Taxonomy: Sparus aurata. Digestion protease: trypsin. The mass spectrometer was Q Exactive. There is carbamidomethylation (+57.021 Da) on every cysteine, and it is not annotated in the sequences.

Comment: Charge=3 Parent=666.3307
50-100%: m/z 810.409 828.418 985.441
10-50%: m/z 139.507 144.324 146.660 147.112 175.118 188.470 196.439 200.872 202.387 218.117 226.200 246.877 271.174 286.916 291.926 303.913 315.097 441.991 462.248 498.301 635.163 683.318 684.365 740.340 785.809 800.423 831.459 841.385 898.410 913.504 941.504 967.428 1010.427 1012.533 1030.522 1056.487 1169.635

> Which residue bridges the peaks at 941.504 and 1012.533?
The distance between the peaks is 71.029, which fits the residue mass of alanine (A), 71.037.

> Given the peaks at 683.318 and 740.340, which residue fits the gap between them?
The gap comes to 57.022. The residue that fits is glycine (G), residue mass 57.021.

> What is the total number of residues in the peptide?
Length: 21 residues.

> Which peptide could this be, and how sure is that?
RLLDGEGSLASGTGSSTSSSK
Estimated confidence: confident

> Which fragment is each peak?
| m/z | ion |
|---|---|
| 828.42 | b8 |
| 810.41 | b8-H2O |
| 985.44 | y11 |
| 941.50 | b9 |
| 841.39 | y9 |
| 898.41 | y10 |
| 498.30 | b4 |
| 740.34 | y8 |
| 913.50 | a9 |
| 683.32 | y7 |
| 967.43 | y11-H2O |
| 684.37 | b6 |
| 1012.53 | b10 |
| 1056.49 | y12 |
| 800.42 | a8 |
| 462.25 | b9-H2O²⁺ |
| 147.11 | y1 |

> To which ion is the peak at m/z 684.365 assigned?
Peak m/z 684.365 -> b6: the first 6 residues (RLLDGE), charge 1+.

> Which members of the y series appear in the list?
y1, y7, y8, y9, y10, y11 and y12.

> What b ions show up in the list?
b4, b6, b8, b9 and b10.

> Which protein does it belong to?
Keratin 15 (krt94, A0A671TYG0), residues 416 to 436.